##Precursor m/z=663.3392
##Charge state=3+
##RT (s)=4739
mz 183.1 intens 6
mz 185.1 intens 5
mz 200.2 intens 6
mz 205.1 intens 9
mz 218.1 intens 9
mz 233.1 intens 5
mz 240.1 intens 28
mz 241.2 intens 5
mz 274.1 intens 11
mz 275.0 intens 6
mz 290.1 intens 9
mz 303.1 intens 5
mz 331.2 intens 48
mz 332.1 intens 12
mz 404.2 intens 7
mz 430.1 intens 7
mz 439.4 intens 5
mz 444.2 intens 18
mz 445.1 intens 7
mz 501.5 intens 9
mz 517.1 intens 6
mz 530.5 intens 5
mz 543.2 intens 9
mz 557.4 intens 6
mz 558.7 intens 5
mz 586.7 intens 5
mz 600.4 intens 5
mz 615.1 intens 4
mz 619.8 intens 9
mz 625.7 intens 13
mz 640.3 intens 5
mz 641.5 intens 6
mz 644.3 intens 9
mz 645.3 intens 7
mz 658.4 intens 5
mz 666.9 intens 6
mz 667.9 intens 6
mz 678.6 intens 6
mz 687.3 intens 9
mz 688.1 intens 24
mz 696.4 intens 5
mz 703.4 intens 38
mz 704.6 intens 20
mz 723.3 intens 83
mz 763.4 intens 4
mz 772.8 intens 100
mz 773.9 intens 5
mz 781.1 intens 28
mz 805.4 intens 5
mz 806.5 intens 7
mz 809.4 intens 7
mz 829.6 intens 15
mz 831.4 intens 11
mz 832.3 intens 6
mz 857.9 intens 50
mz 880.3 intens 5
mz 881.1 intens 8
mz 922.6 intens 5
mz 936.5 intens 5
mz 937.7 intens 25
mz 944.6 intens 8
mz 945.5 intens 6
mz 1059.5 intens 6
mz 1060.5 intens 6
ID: KNSNVAVTDM[+15.9949]HFGTVPVR - good, 85%
PTMs: oxidation on M10 | Error: +0.6 ppm | Intensity explained: 40% | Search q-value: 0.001 | Protein match: AADACL4 family member 5 (Aadacl4fm5, B1ASB3) | Position in protein: 83-100 | Neutral mass: 1986.996 Da
Annotation:
- 274.1: y2
- 444.2: b4
- 445.1: b4 iso1
- 543.2: b5
- 688.1: y12++
- 723.3: y13++
- 772.8: y14++
- 809.4: b15++
- 829.6: y15++
- 857.9: b16++
- 1059.5: y9

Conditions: The sample under study is from Mus musculus. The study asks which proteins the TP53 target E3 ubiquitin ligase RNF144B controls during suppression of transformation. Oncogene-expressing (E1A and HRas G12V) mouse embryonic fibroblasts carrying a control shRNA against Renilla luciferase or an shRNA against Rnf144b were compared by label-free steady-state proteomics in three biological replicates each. The sample: material: oncogene-expressing (E1A, HRas G12V) mouse embryonic fibroblasts; genotype: Rnf144b knockdown (shRNA); medium: DMEM with 10% FBS. Proteins were digested with trypsin. The peptide ions were fragmented by HCD; the mass spectrometer was Orbitrap Eclipse. Expect fragment mass errors of up to 0.5 m/z.